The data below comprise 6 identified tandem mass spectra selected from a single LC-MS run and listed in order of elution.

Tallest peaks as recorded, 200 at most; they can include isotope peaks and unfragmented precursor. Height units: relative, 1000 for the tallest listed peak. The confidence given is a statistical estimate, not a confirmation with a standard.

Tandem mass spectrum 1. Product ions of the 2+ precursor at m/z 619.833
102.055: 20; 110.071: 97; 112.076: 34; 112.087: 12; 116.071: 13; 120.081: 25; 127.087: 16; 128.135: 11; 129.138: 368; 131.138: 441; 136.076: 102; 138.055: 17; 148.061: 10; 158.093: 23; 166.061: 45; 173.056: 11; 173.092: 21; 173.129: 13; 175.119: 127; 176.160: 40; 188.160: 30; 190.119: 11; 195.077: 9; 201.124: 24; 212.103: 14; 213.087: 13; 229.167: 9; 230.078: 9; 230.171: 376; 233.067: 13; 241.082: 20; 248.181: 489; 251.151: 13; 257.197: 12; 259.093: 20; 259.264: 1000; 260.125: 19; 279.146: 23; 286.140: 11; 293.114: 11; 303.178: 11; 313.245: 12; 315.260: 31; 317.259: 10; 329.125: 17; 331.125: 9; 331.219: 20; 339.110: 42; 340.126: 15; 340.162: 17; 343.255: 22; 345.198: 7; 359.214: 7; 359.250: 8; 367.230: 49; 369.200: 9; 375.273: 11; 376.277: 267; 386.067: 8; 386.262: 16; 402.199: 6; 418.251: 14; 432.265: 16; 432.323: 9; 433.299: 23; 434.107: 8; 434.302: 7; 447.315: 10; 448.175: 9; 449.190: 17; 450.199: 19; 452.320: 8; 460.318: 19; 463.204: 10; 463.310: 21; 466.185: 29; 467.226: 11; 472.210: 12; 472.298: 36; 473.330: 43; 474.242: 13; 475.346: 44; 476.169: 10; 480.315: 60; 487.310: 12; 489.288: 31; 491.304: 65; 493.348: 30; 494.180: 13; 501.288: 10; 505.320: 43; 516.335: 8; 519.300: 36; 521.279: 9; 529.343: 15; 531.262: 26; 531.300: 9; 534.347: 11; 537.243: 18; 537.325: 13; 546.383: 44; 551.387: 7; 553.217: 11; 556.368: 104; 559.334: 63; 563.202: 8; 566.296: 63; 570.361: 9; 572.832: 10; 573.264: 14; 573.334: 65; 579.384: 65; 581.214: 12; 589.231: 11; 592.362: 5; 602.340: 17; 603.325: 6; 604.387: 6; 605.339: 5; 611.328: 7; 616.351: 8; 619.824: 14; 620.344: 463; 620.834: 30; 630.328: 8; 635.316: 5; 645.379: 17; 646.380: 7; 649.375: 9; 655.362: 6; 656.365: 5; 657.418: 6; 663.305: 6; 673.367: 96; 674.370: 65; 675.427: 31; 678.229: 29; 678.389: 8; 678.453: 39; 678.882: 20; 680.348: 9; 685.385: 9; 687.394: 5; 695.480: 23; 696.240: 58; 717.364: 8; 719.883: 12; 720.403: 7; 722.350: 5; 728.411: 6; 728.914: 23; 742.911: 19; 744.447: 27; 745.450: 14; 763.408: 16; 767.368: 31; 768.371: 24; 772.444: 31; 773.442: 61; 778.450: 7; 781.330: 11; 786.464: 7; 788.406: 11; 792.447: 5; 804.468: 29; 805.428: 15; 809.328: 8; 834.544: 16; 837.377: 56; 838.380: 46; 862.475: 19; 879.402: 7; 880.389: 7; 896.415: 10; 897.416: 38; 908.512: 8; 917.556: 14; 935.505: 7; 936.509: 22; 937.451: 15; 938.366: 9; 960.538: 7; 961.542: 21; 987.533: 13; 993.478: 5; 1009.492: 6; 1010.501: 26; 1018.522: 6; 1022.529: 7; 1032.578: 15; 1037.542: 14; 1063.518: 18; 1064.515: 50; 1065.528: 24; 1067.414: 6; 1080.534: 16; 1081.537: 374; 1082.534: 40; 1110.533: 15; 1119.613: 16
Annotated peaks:
* 175.119 = y1
* 467.226 = y3
* 566.296 = y4
* 767.368 = y6
* 896.415 = y7
* 343.255 = b1
* 472.298 = b2
* 559.334 = b3
* 673.367 = b4
* 772.444 = b5
* 935.505 = b6
* 158.093 = y1-NH3
* 450.199 = y3-NH3
* 663.305 = y5-NH3
* 655.362 = b4-H2O
* 315.260 = a1
* 645.379 = a4
* 744.447 = a5
* 611.328 = prec-NH3++
* 102.055 = Imm-E
* 112.087 = Imm-R-NH3
* 136.076 = Imm-Y
* 230.171 = tag ion
* 128.135 = reporter
* 129.138 = reporter
* 131.138 = reporter
* 646.380 = a4 iso1
* 656.365 = b4-H2O iso1
* 674.370 = b4 iso1
* 745.450 = a5 iso1
* 768.371 = y6 iso1
Likeliest peptide: (tmt)-IESNVYER, very likely
PTMs: a TMT 6/10/11-plex tag on the N-terminus
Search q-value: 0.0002

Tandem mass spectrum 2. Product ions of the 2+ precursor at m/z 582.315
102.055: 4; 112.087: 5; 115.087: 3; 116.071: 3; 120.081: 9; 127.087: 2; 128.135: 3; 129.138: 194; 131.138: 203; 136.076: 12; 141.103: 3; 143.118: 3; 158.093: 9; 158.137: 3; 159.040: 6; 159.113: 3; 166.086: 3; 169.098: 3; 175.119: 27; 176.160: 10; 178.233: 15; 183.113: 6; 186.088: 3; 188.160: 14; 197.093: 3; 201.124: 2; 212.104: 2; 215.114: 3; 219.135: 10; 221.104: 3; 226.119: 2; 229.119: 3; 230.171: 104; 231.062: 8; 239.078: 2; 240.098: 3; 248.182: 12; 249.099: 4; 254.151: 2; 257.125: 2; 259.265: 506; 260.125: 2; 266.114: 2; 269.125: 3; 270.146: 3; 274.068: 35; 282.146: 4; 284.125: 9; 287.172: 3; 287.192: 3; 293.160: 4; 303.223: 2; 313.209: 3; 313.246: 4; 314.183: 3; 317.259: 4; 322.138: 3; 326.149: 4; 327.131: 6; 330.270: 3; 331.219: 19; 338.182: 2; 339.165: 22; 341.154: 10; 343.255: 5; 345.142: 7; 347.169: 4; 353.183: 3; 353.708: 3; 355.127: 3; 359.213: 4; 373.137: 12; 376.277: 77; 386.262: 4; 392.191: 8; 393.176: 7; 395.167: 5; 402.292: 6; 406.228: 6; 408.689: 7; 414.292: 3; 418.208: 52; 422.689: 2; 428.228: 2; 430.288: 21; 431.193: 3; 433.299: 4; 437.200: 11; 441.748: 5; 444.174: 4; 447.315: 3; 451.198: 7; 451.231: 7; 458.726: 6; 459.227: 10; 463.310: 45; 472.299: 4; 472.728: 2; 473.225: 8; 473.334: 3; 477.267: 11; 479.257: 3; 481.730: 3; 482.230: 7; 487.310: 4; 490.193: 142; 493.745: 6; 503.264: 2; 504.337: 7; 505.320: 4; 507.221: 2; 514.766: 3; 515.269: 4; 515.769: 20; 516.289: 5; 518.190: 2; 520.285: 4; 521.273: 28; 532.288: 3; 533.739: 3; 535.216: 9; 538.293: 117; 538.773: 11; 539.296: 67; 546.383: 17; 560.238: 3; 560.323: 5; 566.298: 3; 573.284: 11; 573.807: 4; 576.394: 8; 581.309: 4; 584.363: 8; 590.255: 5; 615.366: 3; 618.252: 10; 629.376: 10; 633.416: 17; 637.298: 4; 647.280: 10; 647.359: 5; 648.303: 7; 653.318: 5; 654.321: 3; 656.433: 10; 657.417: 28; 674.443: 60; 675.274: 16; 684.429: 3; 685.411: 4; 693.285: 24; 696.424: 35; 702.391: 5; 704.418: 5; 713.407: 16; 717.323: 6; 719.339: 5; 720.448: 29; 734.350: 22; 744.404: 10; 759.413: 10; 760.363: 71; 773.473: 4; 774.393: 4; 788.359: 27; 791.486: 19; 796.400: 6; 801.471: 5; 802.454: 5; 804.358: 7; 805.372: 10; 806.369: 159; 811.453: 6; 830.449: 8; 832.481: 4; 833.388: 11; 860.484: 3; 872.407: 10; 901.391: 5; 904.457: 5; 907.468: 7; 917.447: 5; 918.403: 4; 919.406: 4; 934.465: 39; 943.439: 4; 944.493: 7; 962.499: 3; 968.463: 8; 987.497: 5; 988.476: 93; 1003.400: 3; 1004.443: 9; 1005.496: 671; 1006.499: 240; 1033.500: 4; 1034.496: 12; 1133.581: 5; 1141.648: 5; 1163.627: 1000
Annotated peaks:
* 175.119 = y1
* 451.231 = y3
* 637.298 = y5
* 734.350 = y6
* 331.219 = b1
* 430.288 = b2
* 584.363 = b4
* 713.407 = b5
* 158.093 = y1-NH3
* 717.323 = y6-NH3
* 303.223 = a1
* 402.292 = a2
* 685.411 = a5
* 573.807 = prec-NH3++
* 1163.627 = prec
* 102.055 = Imm-E
* 112.087 = Imm-R-NH3
* 120.081 = Imm-F
* 230.171 = tag ion
* 128.135 = reporter
* 129.138 = reporter
* 131.138 = reporter
Likeliest peptide: (tmt)-TVPGEFER, very likely
PTMs: a TMT 6/10/11-plex tag on the N-terminus
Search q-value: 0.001
Apparently also in the isolation window: (tmt)-IETEGANPAEQK(tmt) (3+, m/z 582.32): y1 376.277, b2 472.299, y2 504.337, b4 702.391, y4 704.418, b5 759.413, y5 801.471, b6 830.449, b7 944.493

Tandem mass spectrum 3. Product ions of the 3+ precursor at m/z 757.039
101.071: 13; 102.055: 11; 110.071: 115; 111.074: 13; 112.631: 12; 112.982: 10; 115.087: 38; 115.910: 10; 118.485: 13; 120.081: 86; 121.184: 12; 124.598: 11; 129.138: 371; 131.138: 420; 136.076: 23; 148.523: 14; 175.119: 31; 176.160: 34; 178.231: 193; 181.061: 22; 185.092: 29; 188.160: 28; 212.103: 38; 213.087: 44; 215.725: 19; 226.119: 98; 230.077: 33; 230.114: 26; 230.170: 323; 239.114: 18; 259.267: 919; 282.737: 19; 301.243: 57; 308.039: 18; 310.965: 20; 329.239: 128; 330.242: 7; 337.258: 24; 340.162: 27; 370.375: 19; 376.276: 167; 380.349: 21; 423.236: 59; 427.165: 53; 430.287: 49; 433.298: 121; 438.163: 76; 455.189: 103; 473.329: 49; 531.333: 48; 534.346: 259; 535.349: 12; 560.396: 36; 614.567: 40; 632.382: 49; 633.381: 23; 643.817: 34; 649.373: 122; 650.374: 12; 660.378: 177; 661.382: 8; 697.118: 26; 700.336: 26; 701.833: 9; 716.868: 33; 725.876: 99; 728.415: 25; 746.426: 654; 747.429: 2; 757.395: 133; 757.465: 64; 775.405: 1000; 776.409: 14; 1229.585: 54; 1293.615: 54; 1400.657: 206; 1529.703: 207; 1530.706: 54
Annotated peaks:
* 376.276 = y1
* 433.298 = y2
* 534.346 = y3
* 649.373 = y4
* 746.426 = y5
* 329.239 = b1
* 430.287 = b2
* 531.333 = b3
* 660.378 = b4
* 775.405 = b5
* 1229.585 = b9
* 728.415 = y5-H2O
* 301.243 = a1
* 632.382 = a4
* 185.092 = int(DP-CO)
* 213.087 = int(DP)
* 226.119 = int(PQ)
* 230.077 = int(ND)
* 340.162 = int(PQN)
* 455.189 = int(DPQN)
* 101.071 = Imm-Q
* 102.055 = Imm-E
* 120.081 = Imm-F
* 230.170 = tag ion
* 129.138 = reporter
* 131.138 = reporter
* 330.242 = b1 iso1
* 535.349 = y3 iso1
* 633.381 = a4 iso1
* 650.374 = y4 iso1
* 661.382 = b4 iso1
* 747.429 = y5 iso1
* 776.409 = b5 iso1
Likeliest peptide: (tmt)-VTTEDPQNDFM(ox)PDTGK(tmt), near certain
PTMs: a TMT 6/10/11-plex tag on the N-terminus, oxidation on M11 and a TMT 6/10/11-plex tag on K16
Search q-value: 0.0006

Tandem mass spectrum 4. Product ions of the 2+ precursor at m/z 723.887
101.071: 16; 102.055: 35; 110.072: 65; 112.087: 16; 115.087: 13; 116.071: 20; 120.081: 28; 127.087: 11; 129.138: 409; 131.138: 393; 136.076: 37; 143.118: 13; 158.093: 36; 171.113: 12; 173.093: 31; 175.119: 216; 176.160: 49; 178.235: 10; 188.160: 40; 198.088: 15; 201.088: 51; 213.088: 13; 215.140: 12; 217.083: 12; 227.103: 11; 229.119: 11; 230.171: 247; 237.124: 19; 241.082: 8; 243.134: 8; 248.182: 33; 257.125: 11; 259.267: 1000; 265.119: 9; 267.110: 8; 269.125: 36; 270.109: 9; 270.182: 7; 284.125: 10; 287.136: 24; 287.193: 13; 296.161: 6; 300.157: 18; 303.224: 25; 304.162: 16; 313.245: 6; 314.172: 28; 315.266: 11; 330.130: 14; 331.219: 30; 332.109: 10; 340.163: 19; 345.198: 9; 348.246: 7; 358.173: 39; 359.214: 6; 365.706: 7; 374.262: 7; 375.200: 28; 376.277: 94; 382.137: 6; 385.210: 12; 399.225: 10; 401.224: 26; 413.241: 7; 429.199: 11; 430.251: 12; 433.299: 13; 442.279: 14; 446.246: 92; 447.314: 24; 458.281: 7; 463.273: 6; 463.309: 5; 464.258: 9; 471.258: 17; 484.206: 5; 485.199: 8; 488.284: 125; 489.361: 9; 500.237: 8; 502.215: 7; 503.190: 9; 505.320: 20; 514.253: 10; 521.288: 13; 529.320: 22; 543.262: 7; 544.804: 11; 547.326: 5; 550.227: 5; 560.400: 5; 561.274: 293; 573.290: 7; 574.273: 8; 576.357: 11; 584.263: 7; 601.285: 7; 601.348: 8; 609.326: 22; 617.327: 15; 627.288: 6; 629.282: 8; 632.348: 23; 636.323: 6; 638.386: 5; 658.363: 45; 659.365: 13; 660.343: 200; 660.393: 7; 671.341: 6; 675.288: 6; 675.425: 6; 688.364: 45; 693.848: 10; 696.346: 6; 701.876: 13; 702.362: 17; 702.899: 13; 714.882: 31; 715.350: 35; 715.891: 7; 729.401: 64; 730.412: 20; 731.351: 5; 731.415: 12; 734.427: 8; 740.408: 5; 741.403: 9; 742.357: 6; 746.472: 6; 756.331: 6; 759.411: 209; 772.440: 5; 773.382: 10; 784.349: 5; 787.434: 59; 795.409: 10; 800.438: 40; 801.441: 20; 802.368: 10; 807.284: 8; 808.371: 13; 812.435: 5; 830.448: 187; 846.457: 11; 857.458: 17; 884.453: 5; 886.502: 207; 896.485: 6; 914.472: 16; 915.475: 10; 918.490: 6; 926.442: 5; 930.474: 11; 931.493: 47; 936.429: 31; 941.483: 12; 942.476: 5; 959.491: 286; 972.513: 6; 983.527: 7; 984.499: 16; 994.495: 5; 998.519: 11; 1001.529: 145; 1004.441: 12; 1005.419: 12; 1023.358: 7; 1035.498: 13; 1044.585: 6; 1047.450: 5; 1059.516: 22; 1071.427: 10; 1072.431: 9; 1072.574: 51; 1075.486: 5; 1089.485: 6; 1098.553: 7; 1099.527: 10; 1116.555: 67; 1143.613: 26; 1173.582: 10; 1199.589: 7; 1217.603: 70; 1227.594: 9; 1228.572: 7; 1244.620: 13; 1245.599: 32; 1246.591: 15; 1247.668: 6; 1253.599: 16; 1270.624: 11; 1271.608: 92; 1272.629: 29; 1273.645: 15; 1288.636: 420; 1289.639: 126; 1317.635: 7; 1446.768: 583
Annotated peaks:
* 175.119 = y1
* 304.162 = y2
* 375.200 = y3
* 488.284 = y4
* 617.327 = y5
* 688.364 = y6
* 787.434 = y7
* 886.502 = y8
* 1001.529 = y9
* 1116.555 = y10
* 331.219 = b1
* 446.246 = b2
* 561.274 = b3
* 660.343 = b4
* 759.411 = b5
* 830.448 = b6
* 959.491 = b7
* 1072.574 = b8
* 1143.613 = b9
* 158.093 = y1-NH3
* 287.136 = y2-NH3
* 358.173 = y3-NH3
* 471.258 = y4-NH3
* 671.341 = y6-NH3
* 983.527 = y9-H2O
* 984.499 = y9-NH3
* 1098.553 = y10-H2O
* 1099.527 = y10-NH3
* 543.262 = b3-H2O
* 741.403 = b5-H2O
* 812.435 = b6-H2O
* 941.483 = b7-H2O
* 303.224 = a1
* 632.348 = a4
* 731.415 = a5
* 931.493 = a7
* 1044.585 = a8
* 714.882 = prec-H2O++
* 1446.768 = prec
* 270.182 = int(VVA)
* 300.157 = int(VAE)
* 314.172 = int(DVV)
* 330.130 = int(DDV)
* 385.210 = int(DVVA)
* 399.225 = int(VVAE)
* 413.241 = int(VAEI)
* 429.199 = int(DDVV)
* 102.055 = Imm-E
* 112.087 = Imm-R-NH3
* 230.171 = tag ion
* 129.138 = reporter
* 131.138 = reporter
Likeliest peptide: (tmt)-TDDVVAEIAER, near certain
PTMs: a TMT 6/10/11-plex tag on the N-terminus
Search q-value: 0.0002
Apparently also in the isolation window: (tmt)-EAVEAAGGTAEVI (2+, m/z 723.39): b2 430.251, b3 529.320, b4 658.363, b5 729.401, b6 800.438, b7 857.458

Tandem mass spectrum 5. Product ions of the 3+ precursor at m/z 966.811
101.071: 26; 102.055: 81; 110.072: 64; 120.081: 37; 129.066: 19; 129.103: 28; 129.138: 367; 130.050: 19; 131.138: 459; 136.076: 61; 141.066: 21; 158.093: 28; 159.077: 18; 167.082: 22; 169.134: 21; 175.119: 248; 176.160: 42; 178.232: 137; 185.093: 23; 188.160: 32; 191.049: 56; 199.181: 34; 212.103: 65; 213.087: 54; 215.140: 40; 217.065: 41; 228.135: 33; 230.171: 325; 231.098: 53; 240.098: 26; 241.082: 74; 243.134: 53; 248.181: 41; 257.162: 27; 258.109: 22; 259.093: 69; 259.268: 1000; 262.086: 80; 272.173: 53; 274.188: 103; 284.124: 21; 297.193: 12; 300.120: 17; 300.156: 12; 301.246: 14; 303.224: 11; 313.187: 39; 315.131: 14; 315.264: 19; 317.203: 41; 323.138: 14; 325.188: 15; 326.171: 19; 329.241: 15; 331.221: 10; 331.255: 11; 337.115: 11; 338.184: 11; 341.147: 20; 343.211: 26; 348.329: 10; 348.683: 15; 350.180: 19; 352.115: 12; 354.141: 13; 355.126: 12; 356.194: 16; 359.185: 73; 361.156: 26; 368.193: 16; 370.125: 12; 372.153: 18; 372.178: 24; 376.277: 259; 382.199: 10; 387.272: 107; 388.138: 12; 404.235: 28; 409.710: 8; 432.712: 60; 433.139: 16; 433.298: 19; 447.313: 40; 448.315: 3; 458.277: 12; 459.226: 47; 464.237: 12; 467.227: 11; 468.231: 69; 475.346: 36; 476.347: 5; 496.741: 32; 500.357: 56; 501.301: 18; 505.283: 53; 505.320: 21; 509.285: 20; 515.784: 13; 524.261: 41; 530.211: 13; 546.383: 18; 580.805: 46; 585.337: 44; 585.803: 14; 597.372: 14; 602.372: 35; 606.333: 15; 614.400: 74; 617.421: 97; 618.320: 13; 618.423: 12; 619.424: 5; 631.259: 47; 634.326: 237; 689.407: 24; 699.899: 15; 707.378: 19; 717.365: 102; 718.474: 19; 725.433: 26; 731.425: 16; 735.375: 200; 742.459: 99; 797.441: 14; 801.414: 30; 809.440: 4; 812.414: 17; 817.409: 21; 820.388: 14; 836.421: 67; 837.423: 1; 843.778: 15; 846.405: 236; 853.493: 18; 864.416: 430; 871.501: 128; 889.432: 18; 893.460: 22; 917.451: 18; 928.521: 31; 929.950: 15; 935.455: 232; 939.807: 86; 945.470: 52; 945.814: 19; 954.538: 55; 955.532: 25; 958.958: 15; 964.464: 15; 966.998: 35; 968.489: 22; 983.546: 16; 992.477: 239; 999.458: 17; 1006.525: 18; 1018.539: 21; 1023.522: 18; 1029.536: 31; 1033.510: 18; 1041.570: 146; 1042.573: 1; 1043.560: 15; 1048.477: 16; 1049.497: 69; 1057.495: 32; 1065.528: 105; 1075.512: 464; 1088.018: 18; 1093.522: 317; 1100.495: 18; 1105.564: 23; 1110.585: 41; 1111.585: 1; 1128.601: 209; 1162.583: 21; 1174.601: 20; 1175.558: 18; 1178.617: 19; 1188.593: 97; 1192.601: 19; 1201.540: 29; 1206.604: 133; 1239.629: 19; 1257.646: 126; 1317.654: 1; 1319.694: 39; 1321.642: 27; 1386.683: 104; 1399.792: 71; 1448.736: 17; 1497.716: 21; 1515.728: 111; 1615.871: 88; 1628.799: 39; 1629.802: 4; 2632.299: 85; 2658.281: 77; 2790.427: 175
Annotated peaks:
* 175.119 = y1
* 274.188 = y2
* 387.272 = y3
* 500.357 = y4
* 614.400 = y5
* 742.459 = y6
* 871.501 = y7
* 1018.539 = y8
* 1105.564 = y9
* 1192.601 = y10
* 1321.642 = y11
* 317.203 = b1
* 404.235 = b2
* 505.283 = b3
* 634.326 = b4
* 735.375 = b5
* 864.416 = b6
* 935.455 = b7
* 992.477 = b8
* 1093.522 = b9
* 1206.604 = b10
* 1319.694 = b11
* 1448.736 = b12
* 158.093 = y1-NH3
* 257.162 = y2-NH3
* 597.372 = y5-NH3
* 725.433 = y6-NH3
* 853.493 = y7-H2O
* 954.538 = y8-CH4SO
* 1041.570 = y9-CH4SO
* 1128.601 = y10-CH4SO
* 1174.601 = y10-H2O
* 1257.646 = y11-CH4SO
* 1386.683 = y12-CH4SO
* 1515.728 = y13-CH4SO
* 945.470 = y16-NH3++
* 717.365 = b5-H2O
* 846.405 = b6-H2O
* 917.451 = b7-H2O
* 1075.512 = b9-H2O
* 1188.593 = b10-H2O
* 606.333 = a4
* 707.378 = a5
* 836.421 = a6
* 1065.528 = a9
* 1178.617 = a10
* 129.066 = int(AG)
* 141.066 = int(GT-H2O)
* 159.077 = int(GT)
* 213.087 = int(TE-H2O)
* 215.140 = int(TL)
* 228.135 = int(NL)
* 231.098 = int(TE)
* 240.098 = int(EQ-H2O)
* 241.082 = int(EE-H2O)
* 243.134 = int(IE)
* 258.109 = int(EQ)
* 259.093 = int(EE)
* 354.141 = int(EQN-H2O)
* 356.194 = int(QNL)
* 370.125 = int(EEE-H2O)
* 372.153 = int(EQN)
* 372.178 = int(IEE)
* 388.138 = int(EEE)
* 101.071 = Imm-Q
* 102.055 = Imm-E
* 230.171 = tag ion
* 129.138 = reporter
* 131.138 = reporter
* 837.423 = a6 iso1
* 1042.573 = y9-CH4SO iso1
Likeliest peptide: (tmt)-SSTETEAGTLIEEESSM(ox)EQNLIVR, near certain
PTMs: a TMT 6/10/11-plex tag on the N-terminus and oxidation on M17
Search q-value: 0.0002

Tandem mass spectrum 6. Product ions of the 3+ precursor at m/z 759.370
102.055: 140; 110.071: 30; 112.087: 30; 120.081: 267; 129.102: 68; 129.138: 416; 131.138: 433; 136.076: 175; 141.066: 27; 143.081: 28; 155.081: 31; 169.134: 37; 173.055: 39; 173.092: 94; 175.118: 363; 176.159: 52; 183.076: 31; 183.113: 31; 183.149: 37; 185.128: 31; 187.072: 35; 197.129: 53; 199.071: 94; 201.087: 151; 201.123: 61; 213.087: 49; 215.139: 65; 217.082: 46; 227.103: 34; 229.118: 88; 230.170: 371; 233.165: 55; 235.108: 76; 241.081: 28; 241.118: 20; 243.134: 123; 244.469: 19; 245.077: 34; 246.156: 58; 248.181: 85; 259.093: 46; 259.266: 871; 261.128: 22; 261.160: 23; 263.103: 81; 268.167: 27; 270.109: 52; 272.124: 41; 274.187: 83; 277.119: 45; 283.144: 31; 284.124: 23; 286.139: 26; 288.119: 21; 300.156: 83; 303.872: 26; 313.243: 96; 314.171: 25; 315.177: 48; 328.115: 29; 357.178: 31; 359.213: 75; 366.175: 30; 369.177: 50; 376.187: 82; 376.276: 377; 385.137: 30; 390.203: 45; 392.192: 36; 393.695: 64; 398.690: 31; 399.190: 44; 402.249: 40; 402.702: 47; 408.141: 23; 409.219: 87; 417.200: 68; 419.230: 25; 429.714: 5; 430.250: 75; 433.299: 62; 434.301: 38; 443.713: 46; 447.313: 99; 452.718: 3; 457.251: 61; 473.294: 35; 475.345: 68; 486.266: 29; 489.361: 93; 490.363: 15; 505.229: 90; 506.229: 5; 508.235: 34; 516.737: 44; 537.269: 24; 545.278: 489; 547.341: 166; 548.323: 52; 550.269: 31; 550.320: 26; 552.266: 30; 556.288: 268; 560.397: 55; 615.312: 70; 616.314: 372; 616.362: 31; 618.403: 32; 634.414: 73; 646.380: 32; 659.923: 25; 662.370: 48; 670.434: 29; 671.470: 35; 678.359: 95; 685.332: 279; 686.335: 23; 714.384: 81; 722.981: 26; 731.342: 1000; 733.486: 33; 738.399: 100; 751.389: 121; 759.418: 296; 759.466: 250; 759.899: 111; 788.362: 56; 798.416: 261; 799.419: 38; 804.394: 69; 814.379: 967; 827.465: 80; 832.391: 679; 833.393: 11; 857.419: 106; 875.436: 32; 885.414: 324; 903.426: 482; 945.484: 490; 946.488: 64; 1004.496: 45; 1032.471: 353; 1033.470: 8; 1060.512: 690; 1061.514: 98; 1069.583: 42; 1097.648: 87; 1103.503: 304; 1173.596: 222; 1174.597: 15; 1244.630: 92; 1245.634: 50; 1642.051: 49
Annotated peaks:
* 175.118 = y1
* 246.156 = y2
* 409.219 = y3
* 556.288 = y4
* 685.332 = y5
* 798.416 = y6
* 945.484 = y7
* 1060.512 = y8
* 1173.596 = y9
* 1244.630 = y10
* 359.213 = b1
* 430.250 = b2
* 545.278 = b3
* 616.314 = b4
* 731.342 = b5
* 832.391 = b6
* 903.426 = b7
* 1032.471 = b8
* 1103.503 = b9
* 392.192 = y3-NH3
* 857.419 = y15-H2O++
* 814.379 = b6-H2O
* 885.414 = b7-H2O
* 804.394 = a6
* 875.436 = a7
* 155.081 = int(TA-H2O)
* 173.092 = int(TA)
* 183.076 = int(AE-H2O)
* 185.128 = int(AI)
* 187.072 = int(AD)
* 199.071 = int(DT-H2O)
* 201.087 = int(AE)
* 201.123 = int(ID-CO)
* 215.139 = int(LE-CO)
* 217.082 = int(DT)
* 229.118 = int(ID)
* 233.165 = int(FL-CO)
* 235.108 = int(YA)
* 243.134 = int(LE)
* 261.160 = int(FL)
* 263.103 = int(DF)
* 270.109 = int(ADT-H2O)
* 272.124 = int(AEA)
* 277.119 = int(EF)
* 288.119 = int(ADT)
* 300.156 = int(AID)
* 314.171 = int(EAI)
* 376.187 = int(IDF)
* 390.203 = int(FLE)
* 505.229 = int(DFLE)
* 537.269 = int(FLEF)
* 102.055 = Imm-E
* 112.087 = Imm-R-NH3
* 120.081 = Imm-F
* 136.076 = Imm-Y
* 230.170 = tag ion
* 129.138 = reporter
* 131.138 = reporter
* 506.229 = int(DFLE) iso1
* 686.335 = y5 iso1
* 799.419 = y6 iso1
* 833.393 = b6 iso1
* 946.488 = y7 iso1
* 1033.470 = b8 iso1
* 1061.514 = y8 iso1
* 1174.597 = y9 iso1
* 1245.634 = y10 iso1
Likeliest peptide: (tmt)-EADADTAEAIDFLEFYAR, near certain
PTMs: a TMT 6/10/11-plex tag on the N-terminus
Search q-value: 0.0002

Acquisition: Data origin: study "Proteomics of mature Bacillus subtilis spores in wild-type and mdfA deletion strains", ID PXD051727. Organism of origin: Bacillus subtilis PY79. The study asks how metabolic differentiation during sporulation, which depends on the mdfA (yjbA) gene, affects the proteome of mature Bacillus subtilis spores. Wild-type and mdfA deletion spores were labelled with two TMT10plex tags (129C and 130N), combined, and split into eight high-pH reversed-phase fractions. The sample: strain: PY79; material: mature spores; extract: high pH reversed-phase peptide fraction; fraction: 1. Proteins were digested with trypsin. Spectra were acquired on Orbitrap Fusion.